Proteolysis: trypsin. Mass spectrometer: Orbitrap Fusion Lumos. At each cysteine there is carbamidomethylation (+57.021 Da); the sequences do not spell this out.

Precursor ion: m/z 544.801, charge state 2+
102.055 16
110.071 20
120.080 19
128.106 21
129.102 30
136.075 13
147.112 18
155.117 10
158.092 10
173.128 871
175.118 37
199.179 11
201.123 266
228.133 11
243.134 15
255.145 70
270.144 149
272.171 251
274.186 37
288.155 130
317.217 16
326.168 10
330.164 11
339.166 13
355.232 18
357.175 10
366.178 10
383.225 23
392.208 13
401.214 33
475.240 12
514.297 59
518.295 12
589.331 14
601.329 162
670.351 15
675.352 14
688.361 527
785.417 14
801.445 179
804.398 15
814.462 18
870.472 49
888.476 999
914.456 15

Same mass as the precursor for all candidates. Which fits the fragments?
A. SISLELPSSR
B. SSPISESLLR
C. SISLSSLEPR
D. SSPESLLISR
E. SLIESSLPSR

The answer is SISLSSLEPR, option C.

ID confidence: 99%
Matched peaks: y8 (888.476); a2 (173.128); y6 (688.361); b2 (201.123); y2 (272.171); y7 (801.445); y5 (601.329); b3-H2O (270.144); b3 (288.155); y2-NH3 (255.145); y4 (514.297); y8-H2O (870.472); y1 (175.118); y3 (401.214); b4-H2O (383.225); imm E (102.055); y6-H2O (670.351); internal LE (243.134); internal SLE (330.164); y1-NH3 (158.092)